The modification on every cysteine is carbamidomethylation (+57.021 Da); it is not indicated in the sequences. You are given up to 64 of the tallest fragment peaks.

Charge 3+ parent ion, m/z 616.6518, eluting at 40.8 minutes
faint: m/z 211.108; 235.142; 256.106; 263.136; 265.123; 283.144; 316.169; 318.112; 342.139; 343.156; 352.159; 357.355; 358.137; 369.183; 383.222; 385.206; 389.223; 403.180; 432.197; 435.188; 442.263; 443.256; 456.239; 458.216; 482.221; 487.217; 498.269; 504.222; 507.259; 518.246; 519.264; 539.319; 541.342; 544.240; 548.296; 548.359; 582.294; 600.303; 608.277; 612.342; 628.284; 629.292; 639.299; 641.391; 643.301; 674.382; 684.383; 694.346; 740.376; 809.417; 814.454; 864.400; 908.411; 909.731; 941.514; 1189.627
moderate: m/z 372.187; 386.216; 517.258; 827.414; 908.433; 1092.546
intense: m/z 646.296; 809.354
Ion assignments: 386.216 [y4] | 517.258 [y5 +M] | 646.296 [y6 +E] | 809.354 [y7 +Y] | 908.433 [y8 +V] | 1092.546 [y10 +AI] | 372.187 [b4] | 600.303 [b6 +ID] | 827.414 [b9 +GVA] | 369.183 [y4-NH3] | 628.284 [y6-H2O] | 582.294 [b6-H2O] | 639.299 [b7-H2O] | 809.417 [b9-H2O] | 235.142 [VY-CO internal] | 263.136 [VY internal] | 385.206 [VIDG internal]
Peptide candidates:
1. GSQVIDGVAIVYEMPGGR - 0.99
Mods: none
Chemical formula: C80H130N22O26S
Calculated monoisotopic mass: 1846.9247 Da
Precursor mass error: +4.8 ppm
Explained intensity: 55%
Backbone bonds with an ion: 9 of 17
Source protein: Uncharacterized protein (CCNA_00895, A0A0H3C6K5)
Protein's organism: Caulobacter vibrioides
Order taken from the database: G1-V4, I5-D6, G7-V8, P15-R18

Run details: Sample origin: Caulobacter vibrioides NA1000. Sample conditions: strain: NA1000; material: whole cells. Protease used: trypsin. Spectrometer: timsTOF Pro.